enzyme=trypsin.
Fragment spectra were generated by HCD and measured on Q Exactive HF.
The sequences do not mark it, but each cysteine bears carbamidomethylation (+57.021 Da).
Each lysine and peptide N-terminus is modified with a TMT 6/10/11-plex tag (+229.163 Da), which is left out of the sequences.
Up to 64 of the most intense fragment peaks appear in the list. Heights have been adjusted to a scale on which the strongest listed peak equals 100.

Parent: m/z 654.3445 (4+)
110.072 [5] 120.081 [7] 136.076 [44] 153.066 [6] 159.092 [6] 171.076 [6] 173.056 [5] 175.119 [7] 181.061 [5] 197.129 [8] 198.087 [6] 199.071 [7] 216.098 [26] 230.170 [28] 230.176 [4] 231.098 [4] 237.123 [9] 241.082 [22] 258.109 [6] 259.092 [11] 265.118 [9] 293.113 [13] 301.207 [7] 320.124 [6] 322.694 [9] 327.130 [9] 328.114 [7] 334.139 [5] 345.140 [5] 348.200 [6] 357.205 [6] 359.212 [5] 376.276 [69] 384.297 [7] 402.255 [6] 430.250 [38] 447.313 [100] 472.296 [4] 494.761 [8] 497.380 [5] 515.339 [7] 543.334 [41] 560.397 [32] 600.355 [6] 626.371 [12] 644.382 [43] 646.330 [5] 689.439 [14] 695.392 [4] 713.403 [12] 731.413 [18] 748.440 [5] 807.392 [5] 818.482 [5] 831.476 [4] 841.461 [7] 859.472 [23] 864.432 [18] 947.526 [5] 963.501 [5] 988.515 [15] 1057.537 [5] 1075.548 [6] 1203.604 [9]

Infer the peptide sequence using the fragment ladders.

The 4+ precursor ion, m/z 654.3445, has neutral mass 2613.349 Da.

y series, read from the C-terminus, beginning at water plus a proton (19.018):
y1 376.276: +357.258 = K(+229.16)
y2 447.313: +71.037 = A
y3 560.397: +113.084 = L/I
y4 689.439: +129.042 = E
y5 818.482: +129.043 = E
y6 947.526: +129.044 = E
Interval from the last y ion to the full peptide (MH+): 1666.83 = residues not identified by this step

Starting from a proton (1.007), the b series reads from the N-terminus:
b1 301.207: +300.200 = A with the terminal +229.16
b2 430.250: +129.043 = E
b3 543.334: +113.084 = L/I
b4 644.382: +101.048 = T
b5 731.413: +87.031 = S
b6 859.472: +128.059 = Q
b7 988.515: +129.043 = E
b8 1075.548: +87.033 = S
b9 1203.604: +128.056 = Q

Given the precursor mass, the b ion at 1203.604 and the y ion at 947.526 break bonds that are 464.23 apart: residues not identified by this step

Partial sequence: AELTSQESQ[464.23 Da]EEELAK. L = Leu or Ile.

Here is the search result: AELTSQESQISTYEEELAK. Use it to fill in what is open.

464.23 = ISTY (calculated 464.227)
Its calculated mass is 2613.343 Da, and the precursor gives 2613.349.

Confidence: 99%
Peaks accounted for:
m/z 376.28: y1+
m/z 447.31: y2+
m/z 560.40: y3+
m/z 689.44: y4+
m/z 818.48: y5+
m/z 947.53: y6+
m/z 301.21: b1+
m/z 430.25: b2+
m/z 543.33: b3+
m/z 644.38: b4+
m/z 731.41: b5+
m/z 859.47: b6+
m/z 988.52: b7+
m/z 1075.55: b8+
m/z 1203.60: b9+
m/z 626.37: b4-H2O+
m/z 713.40: b5-H2O+
m/z 841.46: b6-H2O+
m/z 1057.54: b8-H2O+
m/z 402.26: a2+
m/z 515.34: a3+
m/z 831.48: a6+
m/z 198.09: int. SQ-H2O
m/z 216.10: int. SQ
m/z 231.10: int. EE-CO
m/z 237.12: int. TY-CO
m/z 241.08: int. EE-H2O
m/z 258.11: int. QE
m/z 259.09: int. EE
m/z 265.12: int. TY
m/z 293.11: int. YE
m/z 327.13: int. SQE-H2O
m/z 345.14: int. SQE
m/z 136.08: immonium Y
m/z 230.17: tag ion